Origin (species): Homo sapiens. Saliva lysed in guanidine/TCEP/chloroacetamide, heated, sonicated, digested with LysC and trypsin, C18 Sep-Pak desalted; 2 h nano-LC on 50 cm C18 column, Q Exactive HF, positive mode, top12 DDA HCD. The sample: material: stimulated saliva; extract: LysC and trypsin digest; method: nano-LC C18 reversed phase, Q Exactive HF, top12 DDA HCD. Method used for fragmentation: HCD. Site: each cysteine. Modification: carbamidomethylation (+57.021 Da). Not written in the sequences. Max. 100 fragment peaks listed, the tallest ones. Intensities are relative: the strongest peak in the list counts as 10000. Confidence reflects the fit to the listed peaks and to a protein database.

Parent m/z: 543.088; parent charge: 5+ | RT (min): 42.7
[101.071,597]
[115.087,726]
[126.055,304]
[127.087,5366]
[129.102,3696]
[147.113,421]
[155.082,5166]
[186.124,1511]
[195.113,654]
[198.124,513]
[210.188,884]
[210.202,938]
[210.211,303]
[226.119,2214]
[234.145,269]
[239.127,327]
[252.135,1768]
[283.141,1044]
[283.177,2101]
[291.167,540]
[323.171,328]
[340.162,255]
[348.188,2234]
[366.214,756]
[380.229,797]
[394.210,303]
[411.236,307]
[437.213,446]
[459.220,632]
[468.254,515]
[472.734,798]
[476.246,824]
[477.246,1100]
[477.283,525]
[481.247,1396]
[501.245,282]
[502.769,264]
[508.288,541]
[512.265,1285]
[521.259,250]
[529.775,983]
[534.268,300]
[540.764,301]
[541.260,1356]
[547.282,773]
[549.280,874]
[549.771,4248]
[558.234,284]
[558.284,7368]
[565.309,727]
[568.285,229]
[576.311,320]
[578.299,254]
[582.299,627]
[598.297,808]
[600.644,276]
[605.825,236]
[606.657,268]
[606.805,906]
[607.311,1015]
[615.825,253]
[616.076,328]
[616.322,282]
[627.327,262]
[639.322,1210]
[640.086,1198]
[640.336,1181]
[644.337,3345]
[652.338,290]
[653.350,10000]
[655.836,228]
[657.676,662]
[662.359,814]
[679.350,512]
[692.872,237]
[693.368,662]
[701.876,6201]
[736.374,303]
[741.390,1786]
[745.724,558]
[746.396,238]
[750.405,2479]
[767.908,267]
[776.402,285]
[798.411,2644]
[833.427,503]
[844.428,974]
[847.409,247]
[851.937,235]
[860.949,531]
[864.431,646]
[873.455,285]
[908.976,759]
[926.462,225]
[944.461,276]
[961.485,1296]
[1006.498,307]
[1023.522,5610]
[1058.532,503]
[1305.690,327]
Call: GPPPQGGNKPQGPPPPGKPQGPPAQGGSK, 98%
Mods: none
Formula: C119H187N37O36
Calculated monoisotopic mass: 2710.3939 Da
Backbone bonds with an ion: 22 of 28
Protein: Basic salivary proline-rich protein 1 (PRB1, P04280)
Location: 303-331
Organism: Homo sapiens
Matched peaks: 653.350 y14++, 558.284 b12++, 701.876 y15++, 1023.522 y11, 127.087 a2, 155.082 b2, 549.771 b12-NH3++, 129.102 y1-H2O, 644.337 y7, 798.411 y9, 750.405 y16++, 348.188 y4, 226.119 internal PQ, 283.177 internal PGK, 741.390 y8, 252.135 b3, 186.124 internal GK, 512.265 y11++, 477.246 b5, 283.141 internal PQG, 607.311 b13++ M+1, 529.775 b11++, 606.805 b13++, 549.280 b12-H2O++, 476.246 y5, 598.297 b13-NH3++, 380.229 internal PPGK, 547.282 y6, 565.309 internal PGKPQG, 657.676 b21+++, 693.368 y15-NH3++, 195.113 internal PP, 459.220 y5-NH3, 582.299 internal PQGGNK, 101.071 immonium Q, 745.724 y24+++, 508.288 internal PGKPQ, 291.167 y3, 477.283 internal PPPGK, 468.254 y15+++, 198.124 internal PQ-CO, 1058.532 b11, 833.427 b9, 437.213 internal PPQGG, 147.113 y1, 323.171 internal PPQ, 1305.690 y14, 576.311 y12++, 1006.498 y11-NH3, 411.236 internal KPQG, 394.210 internal PPAQ, 534.268 b6, 234.145 y2, 340.162 internal PQGG, 521.259 b11-NH3++, 692.872 y15-H2O++, 926.462 y10